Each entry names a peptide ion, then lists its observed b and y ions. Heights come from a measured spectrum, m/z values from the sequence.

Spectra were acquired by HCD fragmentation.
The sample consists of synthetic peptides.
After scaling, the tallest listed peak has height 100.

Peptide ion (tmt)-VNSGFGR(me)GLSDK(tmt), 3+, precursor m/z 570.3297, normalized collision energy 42
329.239 38 b1
376.276 100 y1
443.282 22 b2
459.782 3 y6^2
481.274 9 b7^2
488.293 2 y7^2
491.303 25 y2
509.785 4 b8^2
530.314 16 b3
561.827 2 y8^2
566.327 3 b9^2
578.335 69 y3
587.335 52 b4
590.338 5 y9^2
609.843 3 b10^2
633.854 6 y10^2
667.357 48 b11^2
690.875 26 y11^2
691.419 21 y4
734.403 27 b5
748.440 55 y5
791.425 27 b6

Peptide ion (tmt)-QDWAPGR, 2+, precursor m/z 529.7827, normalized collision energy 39
175.119 36 y1
232.140 3 y2
329.193 30 y3
358.229 20 b1
400.230 12 y4
473.256 100 b2
586.310 91 y5
659.335 34 b3
701.337 13 y6
730.372 42 b4
827.425 1 b5
884.446 7 b6

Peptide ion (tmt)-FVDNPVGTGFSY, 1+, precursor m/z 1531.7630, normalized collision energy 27
377.239 10 b1
476.307 17 b2
591.334 100 b3
631.272 3 y6
705.377 75 b4
802.430 23 b5
827.393 32 y8
901.498 98 b6
941.436 12 y9
958.520 36 b7
1059.567 62 b8
1116.589 27 b9
1155.532 3 y11
1263.657 54 b10
1350.689 42 b11

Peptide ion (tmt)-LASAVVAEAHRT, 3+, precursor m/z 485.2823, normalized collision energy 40
207.116 4 y3^2
242.635 3 y4^2
276.167 7 y2
307.156 1 y5^2
342.675 4 y6^2
343.254 11 b1
413.226 10 y3
414.291 14 b2
484.263 29 y4
501.323 47 b3
572.361 100 b4
613.305 20 y5
671.429 46 b5
684.342 36 y6
770.497 4 b6
783.411 12 y7

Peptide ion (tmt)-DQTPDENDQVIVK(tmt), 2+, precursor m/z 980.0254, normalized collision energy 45
345.197 100 b1
376.276 43 y1
473.256 62 b2
475.344 25 y2
574.303 37 b3
588.428 12 y3
687.497 3 y4
786.383 19 b5
815.555 2 y5
915.426 6 b6
1029.469 2 b7
1144.496 10 b8
1272.554 3 b9

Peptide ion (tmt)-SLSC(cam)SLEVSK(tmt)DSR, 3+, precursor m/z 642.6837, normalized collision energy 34
175.119 10 y1
262.151 100 y2
317.202 5 b1
377.178 2 y3
411.238 2 y5^2
430.286 5 b2
460.772 13 y6^2
517.318 5 b3
525.293 2 y7^2
581.835 2 y8^2
625.351 2 y9^2
677.349 4 b4
705.366 2 y10^2
748.882 6 y11^2
764.381 9 b5
775.437 3 b10^2
805.424 8 y12^2
821.468 3 y5
832.950 87 b11^2
876.466 8 b12^2
877.465 10 b6
920.536 2 y6
1006.508 7 b7
1049.579 1 y7
1105.576 1 b8
1162.663 1 y8

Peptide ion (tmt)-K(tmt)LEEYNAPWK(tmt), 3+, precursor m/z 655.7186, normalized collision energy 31
294.218 4 b1^2
330.208 42 y3^2
350.760 4 b2^2
365.726 4 y4^2
376.276 22 y1
415.281 16 b3^2
479.802 29 b4^2
561.334 24 b5^2
562.355 20 y2
618.355 93 b6^2
653.874 100 b7^2
659.408 96 y3
702.400 4 b8^2
730.445 20 y4
795.440 2 b9^2
829.555 2 b3
844.488 9 y5
958.597 7 b4
1007.551 7 y6
1121.661 4 b5
1136.594 4 y7
1235.704 11 b6
1306.741 16 b7

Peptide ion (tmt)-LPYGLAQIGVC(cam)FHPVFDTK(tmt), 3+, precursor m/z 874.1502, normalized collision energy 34
343.254 47 b1
376.276 10 y1
468.274 9 y6^2
477.323 33 y2
536.803 11 y7^2
592.350 10 y3
603.370 5 b3
610.337 3 y8^2
660.392 8 b4
690.353 5 y9^2
739.419 20 y4
739.887 3 y10^2
768.398 6 y11^2
773.476 13 b5
824.940 4 y12^2
838.487 8 y5
843.455 25 b13^2
844.513 13 b6
924.487 4 y14^2
935.540 100 y6
941.516 3 b15^2
972.572 23 b7
1009.540 3 y16^2
1072.599 11 y7
1085.656 13 b8
1139.598 23 y18^2
1142.677 12 b9
1219.667 4 y8
1241.745 12 b10
1379.698 7 y9
1401.776 7 b11
1535.788 5 y11
1548.845 5 b12

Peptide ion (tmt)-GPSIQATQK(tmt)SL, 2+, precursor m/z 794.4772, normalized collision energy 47
132.102 1 y1
219.134 1 y2
287.192 90 b1
384.244 12 b2
403.253 1 y5^2
471.276 100 b3
576.392 28 y3
584.361 57 b4
685.414 5 b9^2
704.450 12 y4
712.419 64 b5
783.456 24 b6
805.498 12 y5
876.535 14 y6
884.504 11 b7
1004.594 7 y7
1012.562 8 b8
1117.678 2 y8
1301.763 2 y10

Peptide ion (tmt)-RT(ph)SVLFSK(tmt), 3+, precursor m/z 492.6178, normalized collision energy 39
193.639 12 b1^2
232.158 1 y2^2
284.146 44 b2^2
305.692 7 y3^2
327.662 13 b3^2
376.276 61 y1
377.197 14 b4^2
386.271 4 b1
433.739 13 b5^2
463.308 100 y2
507.273 3 b6^2
610.376 98 y3
723.460 38 y4
753.386 3 b4
822.529 6 y5
909.561 11 y6

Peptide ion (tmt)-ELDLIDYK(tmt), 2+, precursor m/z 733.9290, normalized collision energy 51
359.213 63 b1
376.276 12 y1
384.229 1 y4^2
472.297 16 b2
539.339 12 y2
587.324 100 b3
654.366 2 y3
700.408 6 b4
767.450 1 y4
813.492 1 b5
928.519 1 b6

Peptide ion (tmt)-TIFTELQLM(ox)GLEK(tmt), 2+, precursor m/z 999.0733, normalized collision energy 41
331.218 100 b1
376.276 59 y1
444.302 60 b2
505.318 25 y2
591.370 40 b3
618.402 9 y3
675.424 28 y4
692.418 25 b4
777.426 5 y11^2
821.461 54 b5
822.459 15 y5
934.545 24 b6
935.543 8 y6
1062.603 21 b7
1063.602 8 y7
1175.687 5 b8
1176.686 2 y8